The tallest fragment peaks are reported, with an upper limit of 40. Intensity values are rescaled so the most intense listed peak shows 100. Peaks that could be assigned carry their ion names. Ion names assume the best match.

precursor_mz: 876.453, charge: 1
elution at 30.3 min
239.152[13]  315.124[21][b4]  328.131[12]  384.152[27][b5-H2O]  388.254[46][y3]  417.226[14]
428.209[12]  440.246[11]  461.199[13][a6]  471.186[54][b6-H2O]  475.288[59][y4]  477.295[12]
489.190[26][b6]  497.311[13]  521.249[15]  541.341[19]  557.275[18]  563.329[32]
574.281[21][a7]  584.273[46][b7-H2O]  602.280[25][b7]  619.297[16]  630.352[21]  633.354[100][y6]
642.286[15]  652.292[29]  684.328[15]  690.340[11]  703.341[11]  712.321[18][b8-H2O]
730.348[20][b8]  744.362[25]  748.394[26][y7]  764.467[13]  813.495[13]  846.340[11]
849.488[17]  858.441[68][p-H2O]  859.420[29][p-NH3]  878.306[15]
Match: GADASSLQK - firm, 99%
Molecular formula: C35H61N11O15; Theoretical neutral mass: 875.4349 Da; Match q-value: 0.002; Protein: Dermokine (DMKN, Q6E0U4); Protein positions: 414-422; Observed mass: 875.446 Da; Order not fixed by the main ion series: G1-A2

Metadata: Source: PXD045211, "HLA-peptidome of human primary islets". Sample source (organism): Homo sapiens. The sample: material: pancreatic islets; clinical group: non-diabetic donor; treatment: none (untreated); extract: HLA class I-bound peptides (W6/32 immunoprecipitation). Keep in mind that nobody digested this sample with a protease before measuring it. Instrument for these spectra: timsTOF SCP.